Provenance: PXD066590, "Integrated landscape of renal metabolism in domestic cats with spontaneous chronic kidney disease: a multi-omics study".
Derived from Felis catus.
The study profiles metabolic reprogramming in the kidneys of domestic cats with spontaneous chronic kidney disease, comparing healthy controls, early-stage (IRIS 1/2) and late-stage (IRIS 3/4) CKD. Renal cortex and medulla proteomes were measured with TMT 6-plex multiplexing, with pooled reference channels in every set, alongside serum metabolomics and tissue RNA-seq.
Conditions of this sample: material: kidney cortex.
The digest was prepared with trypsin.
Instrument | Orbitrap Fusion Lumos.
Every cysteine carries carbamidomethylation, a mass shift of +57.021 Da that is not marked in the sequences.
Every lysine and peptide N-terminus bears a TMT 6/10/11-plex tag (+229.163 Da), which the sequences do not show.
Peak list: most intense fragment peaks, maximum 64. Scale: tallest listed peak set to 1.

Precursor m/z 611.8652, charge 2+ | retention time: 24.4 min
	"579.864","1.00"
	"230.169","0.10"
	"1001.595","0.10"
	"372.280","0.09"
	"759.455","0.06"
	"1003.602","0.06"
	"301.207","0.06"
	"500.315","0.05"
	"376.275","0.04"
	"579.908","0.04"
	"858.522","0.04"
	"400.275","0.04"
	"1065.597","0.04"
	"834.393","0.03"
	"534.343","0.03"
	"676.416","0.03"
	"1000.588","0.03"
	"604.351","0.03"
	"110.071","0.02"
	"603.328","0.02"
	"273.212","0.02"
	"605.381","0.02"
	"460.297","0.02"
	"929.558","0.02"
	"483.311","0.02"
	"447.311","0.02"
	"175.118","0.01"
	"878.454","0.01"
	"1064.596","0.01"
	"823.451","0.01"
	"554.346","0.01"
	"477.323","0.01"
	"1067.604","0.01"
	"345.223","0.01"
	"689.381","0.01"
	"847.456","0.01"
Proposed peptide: AVM(ox)AAGTK
Conf.: 0.99
Chemical formula: C47[13C]8H97N11[15N]2O15S
Calculated mass: 1221.7157 Da
Bonds covered: 7 of 7
Protein match: Sarcosine dehydrogenase (SARDH, A0ABI7VTS0)
Location: 820-827
Species: Felis catus
Stretches of unproven order: none
Interpreted peaks: 230.169 (cleaved tag), 273.212 (a1), 301.207 (b1), 372.280 (a2), 376.275 (y1), 400.275 (b2), 460.297 (y2-NH3), 477.323 (y2), 483.311 (b3-CH4SO), 534.343 (y3), 554.346 (b4-CH4SO), 579.864 (parent-CH4SO^2), 605.381 (y4), 676.416 (y5), 689.381 (b5), 759.455 (y6-CH4SO), 823.451 (y6), 847.456 (b7), 858.522 (y7-CH4SO)